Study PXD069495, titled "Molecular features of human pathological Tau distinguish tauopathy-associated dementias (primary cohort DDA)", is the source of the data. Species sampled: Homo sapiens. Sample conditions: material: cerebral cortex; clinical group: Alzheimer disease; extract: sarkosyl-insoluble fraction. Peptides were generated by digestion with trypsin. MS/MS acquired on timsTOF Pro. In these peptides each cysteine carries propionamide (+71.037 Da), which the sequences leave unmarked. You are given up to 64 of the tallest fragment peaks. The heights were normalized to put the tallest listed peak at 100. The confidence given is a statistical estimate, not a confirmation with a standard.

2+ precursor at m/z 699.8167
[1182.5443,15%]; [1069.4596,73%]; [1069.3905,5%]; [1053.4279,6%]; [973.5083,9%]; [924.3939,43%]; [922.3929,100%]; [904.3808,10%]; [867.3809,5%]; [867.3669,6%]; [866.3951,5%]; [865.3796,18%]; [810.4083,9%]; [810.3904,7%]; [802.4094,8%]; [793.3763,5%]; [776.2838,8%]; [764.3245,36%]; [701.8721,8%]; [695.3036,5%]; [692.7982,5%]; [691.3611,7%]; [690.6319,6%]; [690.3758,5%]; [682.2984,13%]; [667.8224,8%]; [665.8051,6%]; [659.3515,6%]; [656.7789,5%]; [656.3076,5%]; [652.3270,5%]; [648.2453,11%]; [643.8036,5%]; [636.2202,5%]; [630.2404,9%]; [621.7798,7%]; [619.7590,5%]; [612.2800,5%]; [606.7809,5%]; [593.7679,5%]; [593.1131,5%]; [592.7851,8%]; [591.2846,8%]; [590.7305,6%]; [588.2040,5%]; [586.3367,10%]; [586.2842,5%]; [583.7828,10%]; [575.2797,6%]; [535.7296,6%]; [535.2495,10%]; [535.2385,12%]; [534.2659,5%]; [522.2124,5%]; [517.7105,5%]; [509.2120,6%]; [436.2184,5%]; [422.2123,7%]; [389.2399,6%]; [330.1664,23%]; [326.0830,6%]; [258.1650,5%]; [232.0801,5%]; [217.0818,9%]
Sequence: SEIFGTCGEEQK
Confidence: 99%
Modifications: only the fixed ones
Bond coverage: 6 of 11
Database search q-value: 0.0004
Taxon: Homo sapiens
Residues the ladder does not order: C7-K12
Fragment annotation:
m/z 764.3245: y6
m/z 865.3796: y7
m/z 922.3929: y8
m/z 1069.4596: y9
m/z 535.2385: y9^2
m/z 1182.5443: y10
m/z 656.3076: y11^2
m/z 217.0818: b2
m/z 330.1664: b3
m/z 904.3808: y8-18